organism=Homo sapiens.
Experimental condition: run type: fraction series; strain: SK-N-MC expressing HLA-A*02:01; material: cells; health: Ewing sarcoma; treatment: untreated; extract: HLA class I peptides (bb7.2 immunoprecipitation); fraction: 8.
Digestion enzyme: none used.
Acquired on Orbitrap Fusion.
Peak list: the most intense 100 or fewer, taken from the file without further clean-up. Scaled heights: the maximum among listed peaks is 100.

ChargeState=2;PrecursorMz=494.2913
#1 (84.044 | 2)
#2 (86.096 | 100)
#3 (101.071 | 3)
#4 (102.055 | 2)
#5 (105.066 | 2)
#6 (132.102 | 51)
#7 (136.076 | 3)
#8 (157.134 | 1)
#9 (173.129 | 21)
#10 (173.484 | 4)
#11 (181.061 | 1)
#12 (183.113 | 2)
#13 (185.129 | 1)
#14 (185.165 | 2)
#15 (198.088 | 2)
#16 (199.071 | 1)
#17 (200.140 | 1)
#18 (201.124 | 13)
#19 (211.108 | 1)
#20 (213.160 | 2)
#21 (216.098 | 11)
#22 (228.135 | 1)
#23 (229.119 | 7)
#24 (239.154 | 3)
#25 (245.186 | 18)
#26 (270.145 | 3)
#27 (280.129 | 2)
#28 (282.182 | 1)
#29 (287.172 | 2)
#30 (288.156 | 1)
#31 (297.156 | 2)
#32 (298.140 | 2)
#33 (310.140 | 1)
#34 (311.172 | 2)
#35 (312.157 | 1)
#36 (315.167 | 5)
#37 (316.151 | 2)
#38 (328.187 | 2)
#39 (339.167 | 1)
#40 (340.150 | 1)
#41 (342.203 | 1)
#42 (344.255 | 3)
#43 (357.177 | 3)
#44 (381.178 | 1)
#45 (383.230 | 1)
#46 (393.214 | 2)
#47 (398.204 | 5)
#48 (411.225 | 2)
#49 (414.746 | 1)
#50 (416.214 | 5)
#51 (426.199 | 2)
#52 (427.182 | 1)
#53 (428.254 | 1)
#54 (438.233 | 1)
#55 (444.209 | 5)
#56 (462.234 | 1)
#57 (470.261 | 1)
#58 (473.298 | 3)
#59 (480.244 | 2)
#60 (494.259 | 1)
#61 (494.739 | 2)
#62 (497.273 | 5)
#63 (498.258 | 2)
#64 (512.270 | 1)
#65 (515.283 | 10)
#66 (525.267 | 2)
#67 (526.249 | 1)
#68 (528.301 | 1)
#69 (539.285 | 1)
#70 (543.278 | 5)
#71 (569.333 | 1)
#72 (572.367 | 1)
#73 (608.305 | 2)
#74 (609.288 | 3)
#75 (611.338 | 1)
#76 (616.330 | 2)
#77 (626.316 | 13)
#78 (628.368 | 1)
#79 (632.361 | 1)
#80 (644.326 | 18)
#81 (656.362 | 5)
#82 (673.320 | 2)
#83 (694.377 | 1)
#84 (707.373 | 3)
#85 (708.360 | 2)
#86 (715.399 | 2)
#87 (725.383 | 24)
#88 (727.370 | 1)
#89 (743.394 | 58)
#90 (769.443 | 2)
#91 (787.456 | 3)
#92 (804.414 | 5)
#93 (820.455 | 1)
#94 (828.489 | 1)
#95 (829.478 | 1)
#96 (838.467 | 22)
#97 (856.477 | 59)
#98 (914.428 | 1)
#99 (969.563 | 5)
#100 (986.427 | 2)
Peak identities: y1 +L 132.102; y2 +I 245.186; y3 +V 344.255; y4 +E 473.298; y5 +V 572.367; y7 +SQ 787.456; b2 +SL 201.124; b3 +S 288.156; b4 +Q 416.214; b5 +V 515.283; b6 +E 644.326; b7 +V 743.394; b8 +I 856.477; y7-H2O 769.443; b2-H2O 183.113; b3-H2O 270.145; b4-H2O 398.204; b5-H2O 497.273; b5-NH3 498.258; b6-H2O 626.316; b7-H2O 725.383; b8-H2O 838.467; a2 173.129; a6 616.330; a7 715.399; a8 828.489; int VI-CO 185.165; int SQ-H2O 198.088; int QV-CO 200.140; int VE-H2O 211.108; int VI 213.160; int SQ 216.098; int QV 228.135; int VE 229.119; int SQV-H2O 297.156; int SQV 315.167; int VEV 328.187; int QVE-H2O 339.167; int EVI 342.203; int QVE 357.177; int LSQV 428.254; int SQVE 444.209; immonium E-H2O 84.044; immonium L/I 86.096; immonium Q 101.071; immonium E 102.055
Peptide call: SLSQVEVIL
Match confidence: near certain
Formula: C44H78N10O15
Theoretical neutral mass: 986.5648 Da
Explained intensity: 83%
Bond coverage: 7 of 8
Protein: Laminin subunit beta-1 (LAMB1, P07942)
Residues: 1553-1561
Protein's organism: Homo sapiens
Neutral mass: 986.568 Da
Residues whose order the peaks leave open: S1-L2